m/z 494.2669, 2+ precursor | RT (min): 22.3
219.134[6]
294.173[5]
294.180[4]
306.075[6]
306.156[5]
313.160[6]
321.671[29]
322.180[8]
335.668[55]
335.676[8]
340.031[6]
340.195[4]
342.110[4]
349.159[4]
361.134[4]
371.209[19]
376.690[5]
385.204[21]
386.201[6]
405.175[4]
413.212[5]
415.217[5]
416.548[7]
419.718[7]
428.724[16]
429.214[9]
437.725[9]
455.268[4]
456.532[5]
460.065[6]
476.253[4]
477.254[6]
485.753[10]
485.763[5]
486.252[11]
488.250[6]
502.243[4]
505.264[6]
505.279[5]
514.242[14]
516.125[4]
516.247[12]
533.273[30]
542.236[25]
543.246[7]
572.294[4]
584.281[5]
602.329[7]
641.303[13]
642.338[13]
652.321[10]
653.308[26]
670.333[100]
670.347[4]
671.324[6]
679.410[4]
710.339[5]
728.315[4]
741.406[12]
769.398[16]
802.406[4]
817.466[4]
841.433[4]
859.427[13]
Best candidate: KGAEFHVSL
Certainty: 0.99
Formula: C45H70N12O13 | Theoretical neutral mass: 986.5185 Da | Mass error: +0.7 ppm | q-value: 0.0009 | Source protein: U3 small nucleolar RNA-associated protein 6 homolog (Utp6, Q8VCY6) | Position in protein: 234-242 | Protein's organism: Mus musculus
Assigned peaks: 219.134 = y2+; 455.268 = y4+; 602.329 = y5+; 802.406 = y7+; 859.427 = y8+; 386.201 = b4+; 533.273 = b5+; 670.333 = b6+; 335.668 = b6++; 769.398 = b7+; 385.204 = b7++; 428.724 = b8++; 841.433 = y8-H2O+; 516.247 = b5-NH3+; 652.321 = b6-H2O+; 653.308 = b6-NH3+; 376.690 = b7-NH3++; 419.718 = b8-H2O++; 505.279 = a5+; 642.338 = a6+; 741.406 = a7+; 485.753 = precursor-NH3++; 405.175 = int. GAEF; 486.252 = precursor-NH3++ iso1

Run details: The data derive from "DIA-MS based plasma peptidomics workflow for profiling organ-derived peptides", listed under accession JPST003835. The sample material stems from Mus musculus. Sample details: material: plasma; extract: endogenous peptide extract. No protease step here; the peptides were measured undigested. The data come from timsTOF HT.